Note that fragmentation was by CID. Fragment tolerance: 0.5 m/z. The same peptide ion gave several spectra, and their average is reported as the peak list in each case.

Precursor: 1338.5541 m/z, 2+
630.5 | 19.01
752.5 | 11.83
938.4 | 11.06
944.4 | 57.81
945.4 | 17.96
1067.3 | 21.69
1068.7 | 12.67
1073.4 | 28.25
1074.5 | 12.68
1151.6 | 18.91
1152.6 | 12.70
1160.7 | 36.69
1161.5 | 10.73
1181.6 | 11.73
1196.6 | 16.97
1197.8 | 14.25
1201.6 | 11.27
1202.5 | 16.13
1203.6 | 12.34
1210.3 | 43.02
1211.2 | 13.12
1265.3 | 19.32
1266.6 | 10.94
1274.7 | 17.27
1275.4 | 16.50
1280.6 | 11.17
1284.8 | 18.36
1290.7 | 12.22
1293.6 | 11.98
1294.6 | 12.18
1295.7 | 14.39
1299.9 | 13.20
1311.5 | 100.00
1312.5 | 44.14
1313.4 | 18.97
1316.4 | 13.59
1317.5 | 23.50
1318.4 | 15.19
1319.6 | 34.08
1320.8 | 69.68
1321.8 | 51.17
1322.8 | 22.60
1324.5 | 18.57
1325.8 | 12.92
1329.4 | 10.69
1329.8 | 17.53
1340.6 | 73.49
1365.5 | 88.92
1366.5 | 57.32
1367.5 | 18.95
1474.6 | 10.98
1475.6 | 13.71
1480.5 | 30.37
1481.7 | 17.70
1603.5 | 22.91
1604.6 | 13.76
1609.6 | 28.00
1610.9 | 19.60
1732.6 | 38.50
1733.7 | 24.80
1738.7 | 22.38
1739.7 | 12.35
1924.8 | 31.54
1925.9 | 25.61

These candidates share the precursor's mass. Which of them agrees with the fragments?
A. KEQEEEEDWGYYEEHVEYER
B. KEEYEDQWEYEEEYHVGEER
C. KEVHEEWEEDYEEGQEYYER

Option C. Totals of matched b and y ions: 4 for A, 2 for B and 20 for C.

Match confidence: very high
Labelled peaks: b_7 at 938.4, y_7 at 944.4, y_7 13C at 945.4, b_8 at 1067.3, y_8 at 1073.4, y_8 13C at 1074.5, y_17++ at 1160.7, b_9 at 1196.6, y_9 at 1202.5, y_9 13C at 1203.6, y_18++ at 1210.3, y_19++ at 1274.7, b_10 at 1311.5, b_10 13C at 1312.5, parent-H2O++ at 1329.4, y_10 at 1365.5, y_10 13C at 1366.5, b_11 at 1474.6, y_11 at 1480.5, y_11 13C at 1481.7, b_12 at 1603.5, b_12 13C at 1604.6, y_12 at 1609.6, b_13 at 1732.6, b_13 13C at 1733.7, y_13 at 1738.7, y_13 13C at 1739.7, y_14 at 1924.8, y_14 13C at 1925.9